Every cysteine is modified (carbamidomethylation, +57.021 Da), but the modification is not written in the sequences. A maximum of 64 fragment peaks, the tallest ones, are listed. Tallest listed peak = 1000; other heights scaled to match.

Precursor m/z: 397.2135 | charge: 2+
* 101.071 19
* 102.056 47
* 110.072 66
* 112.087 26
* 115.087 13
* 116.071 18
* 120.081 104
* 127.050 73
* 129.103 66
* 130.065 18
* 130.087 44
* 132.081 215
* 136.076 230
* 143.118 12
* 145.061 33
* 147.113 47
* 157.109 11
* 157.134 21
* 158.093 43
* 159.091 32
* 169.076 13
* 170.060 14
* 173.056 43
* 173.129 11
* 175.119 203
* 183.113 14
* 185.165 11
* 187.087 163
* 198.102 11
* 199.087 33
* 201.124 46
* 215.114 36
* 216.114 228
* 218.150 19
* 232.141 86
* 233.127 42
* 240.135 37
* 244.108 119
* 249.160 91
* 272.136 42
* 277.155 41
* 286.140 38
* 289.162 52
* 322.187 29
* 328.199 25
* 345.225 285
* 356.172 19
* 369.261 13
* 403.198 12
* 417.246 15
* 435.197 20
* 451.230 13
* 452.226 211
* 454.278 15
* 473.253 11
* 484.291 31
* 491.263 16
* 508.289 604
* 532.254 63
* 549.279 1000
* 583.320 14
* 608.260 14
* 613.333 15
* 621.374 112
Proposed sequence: GDIYLGR (confidence 98%)
Molecular formula: C35H56N10O11
Monoisotopic mass: 792.4130 Da
Mass error: -0.7 ppm
Intensity explained: 35%
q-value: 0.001
From protein: methionine--tRNA ligase (Tb10.70.6470, Q38C91)
Order not shown by the fragments: G1-D2
Interpreted peaks:
- y1, 175.119
- y2, 232.141
- y3, 345.225
- y4, 508.289
- y5, 621.374
- b2, 173.056
- b3, 286.140
- y1-H2O, 157.109
- y1-NH3, 158.093
- y2-NH3, 215.114
- y3-NH3, 328.199
- y4-NH3, 491.263
- a2, 145.061
- immonium R-NH3, 112.087
- immonium Y, 136.076

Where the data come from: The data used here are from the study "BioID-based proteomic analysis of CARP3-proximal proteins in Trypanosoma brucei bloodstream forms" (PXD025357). organism=Trypanosoma brucei. Conditions of this sample: material: cells; time: bloodstream form. Protease used: trypsin. The measurements were made on Q Exactive. Where isotope peaks gave a fragment's charge, it was converted to its singly charged m/z.